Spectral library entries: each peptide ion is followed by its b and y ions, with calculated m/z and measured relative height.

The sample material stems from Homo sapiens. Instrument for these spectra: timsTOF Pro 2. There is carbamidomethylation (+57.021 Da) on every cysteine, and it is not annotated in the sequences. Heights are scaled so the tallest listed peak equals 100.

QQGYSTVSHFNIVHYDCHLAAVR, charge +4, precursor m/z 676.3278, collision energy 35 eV
'257.12','31' [b2]
'345.22','24' [y3]
'413.72','48' [y7(2+)]
'416.26','27' [y4]
'477.21','61' [b4]
'529.35','23' [y5]
'552.77','34' [y9(2+)]
'621.30','100' [y10(2+)]
'666.40','26' [y6]
'764.36','47' [b7]
'784.39','25' [y13(2+)]
'826.44','27' [y7]
'857.93','44' [y14(2+)]
'926.46','45' [y15(2+)]
'941.46','15' [y8]
'969.97','26' [y16(2+)]
'1019.51','42' [y17(2+)]
'1104.53','26' [y9]
'1113.55','25' [y19(2+)]
'1241.58','4' [y10]
'1362.64','3' [b12]

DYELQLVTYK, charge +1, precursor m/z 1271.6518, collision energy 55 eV
'408.14','98' [b3]
'411.22','98' [y3]
'510.29','77' [y4]
'521.22','91' [b4]
'649.28','100' [b5]
'762.37','61' [b6]
'861.44','80' [b7]
'864.52','83' [y7]
'962.48','68' [b8]

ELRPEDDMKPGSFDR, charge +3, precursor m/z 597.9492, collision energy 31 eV
'339.66','50' [y6(2+)]
'437.21','30' [y3]
'524.25','19' [y4]
'581.27','37' [y5]
'678.32','60' [b12(2+)]
'678.32','100' [y6]
'697.31','28' [y12(2+)]
'740.36','20' [b6]
'855.38','25' [b7]
'986.42','18' [b8]
'1114.52','9' [b9]

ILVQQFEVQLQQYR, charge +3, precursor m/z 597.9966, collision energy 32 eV
'338.18','50' [y2]
'418.22','41' [y6(2+)]
'454.30','34' [b4]
'466.24','53' [y3]
'582.36','32' [b5]
'594.30','100' [y4]
'707.38','47' [y5]
'729.43','16' [b6]
'733.87','35' [y11(2+)]
'835.44','48' [y6]
'858.47','77' [b7]
'934.51','49' [y7]
'957.54','27' [b8]
'1063.55','19' [y8]
'1210.62','24' [y9]

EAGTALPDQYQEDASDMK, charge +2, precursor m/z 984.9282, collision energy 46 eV
'359.16','90' [b4]
'430.19','100' [b5]
'543.28','97' [b6]
'551.25','56' [y5]
'795.32','79' [y7]
'923.38','91' [y8]
'1086.44','73' [y9]
'1214.50','76' [y10]
'1329.53','53' [y11]
'1426.58','63' [y12]
'1539.66','56' [y13]

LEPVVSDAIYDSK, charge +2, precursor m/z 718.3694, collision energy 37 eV
'340.19','100' [b3]
'512.24','68' [y4]
'625.32','86' [y5]
'696.36','51' [y6]
'811.38','54' [y7]
'898.42','36' [y8]
'997.48','57' [y9]
'1096.55','87' [y10]
'1193.60','26' [y11]

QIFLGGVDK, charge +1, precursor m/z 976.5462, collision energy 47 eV
'389.22','58' [b3]
'418.23','42' [y4]
'475.25','62' [y5]
'588.34','100' [y6]
'616.35','57' [b6]
'715.41','56' [b7]
'735.40','89' [y7]
'848.49','38' [y8]

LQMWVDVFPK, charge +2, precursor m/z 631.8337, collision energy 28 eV
'242.15','55' [b2]
'244.17','42' [y2]
'373.19','40' [b3]
'391.23','29' [y3]
'490.30','27' [y4]
'559.27','14' [b4]
'605.33','34' [y5]
'658.34','29' [b5]
'704.40','48' [y6]
'773.37','17' [b6]
'890.48','79' [y7]
'1019.50','9' [b8]
'1021.52','100' [y8]
'1149.58','20' [y9]